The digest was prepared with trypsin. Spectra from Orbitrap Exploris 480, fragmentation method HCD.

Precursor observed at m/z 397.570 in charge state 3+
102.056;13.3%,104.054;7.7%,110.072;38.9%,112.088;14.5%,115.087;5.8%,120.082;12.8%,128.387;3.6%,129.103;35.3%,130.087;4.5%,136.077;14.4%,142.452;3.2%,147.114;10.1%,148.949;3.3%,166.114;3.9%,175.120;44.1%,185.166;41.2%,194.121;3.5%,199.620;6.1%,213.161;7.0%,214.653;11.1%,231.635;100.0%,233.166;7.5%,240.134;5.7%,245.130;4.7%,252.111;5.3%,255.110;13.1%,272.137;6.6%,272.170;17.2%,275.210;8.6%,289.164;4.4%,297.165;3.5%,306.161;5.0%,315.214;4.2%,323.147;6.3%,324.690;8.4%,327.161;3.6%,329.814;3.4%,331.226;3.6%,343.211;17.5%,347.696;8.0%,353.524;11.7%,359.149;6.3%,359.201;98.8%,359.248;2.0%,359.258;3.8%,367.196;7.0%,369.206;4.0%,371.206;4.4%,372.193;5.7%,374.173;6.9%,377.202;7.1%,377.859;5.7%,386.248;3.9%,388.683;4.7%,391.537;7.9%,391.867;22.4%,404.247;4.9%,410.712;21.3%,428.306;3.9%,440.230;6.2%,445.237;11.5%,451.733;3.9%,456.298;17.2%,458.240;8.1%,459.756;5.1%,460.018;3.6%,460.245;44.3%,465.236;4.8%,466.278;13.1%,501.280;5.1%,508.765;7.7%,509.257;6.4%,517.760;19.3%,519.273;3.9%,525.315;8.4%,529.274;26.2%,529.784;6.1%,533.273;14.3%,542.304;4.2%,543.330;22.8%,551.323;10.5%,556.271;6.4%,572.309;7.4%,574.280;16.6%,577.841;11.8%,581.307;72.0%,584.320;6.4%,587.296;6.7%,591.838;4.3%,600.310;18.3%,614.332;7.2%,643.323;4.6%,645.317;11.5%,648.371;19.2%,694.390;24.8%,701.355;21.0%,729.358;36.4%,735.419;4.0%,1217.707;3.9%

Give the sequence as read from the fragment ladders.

From precursor m/z 397.570 and charge 3+, the neutral mass comes to 1189.688 Da.

From a start of water plus a proton (19.018), the y ions read from the C-terminal end:
y1 147.114: +128.096 = K
y2 275.210: +128.096 = K
y3 404.247: +129.037 = E
y4 551.323: +147.076 = F
y5 648.371: +97.048 = P
y6 735.419: +87.048 = S
Interval from the last y ion to the full peptide (MH+): 455.28 = a stretch that the mass alone does not identify

Stepping through the b ions from the N-terminus, beginning from a proton (1.007):
b? 343.211: +342.204 = a stretch that the mass alone does not identify
b? 456.298: +113.087 = L/I
b? 543.330: +87.032 = S

That gives <342.204>LSPFEKK; these steps do not settle the rest. Each L may be isoleucine.

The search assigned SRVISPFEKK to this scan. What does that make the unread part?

SRV weighs 342.202, for the gap of 342.204.
Peptide mass: 1189.682 Da (calculated).

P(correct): 99%
Annotation: [(102.056, "imm(E)"), (112.088, "imm(R-NH3)"), (120.082, "imm(F)"), (129.103, "y1-H2O"), (130.087, "y1-NH3"), (147.114, "y1"), (272.170, "b5^2"), (275.210, "y2"), (315.214, "a3"), (324.690, "y5^2"), (343.211, "b3"), (359.201, "y6-H2O^2"), (374.173, "internal PFE"), (386.248, "y3-H2O"), (404.247, "y3"), (456.298, "b4"), (525.315, "b5-H2O"), (543.330, "b5"), (551.323, "y4"), (648.371, "y5"), (735.419, "y6")]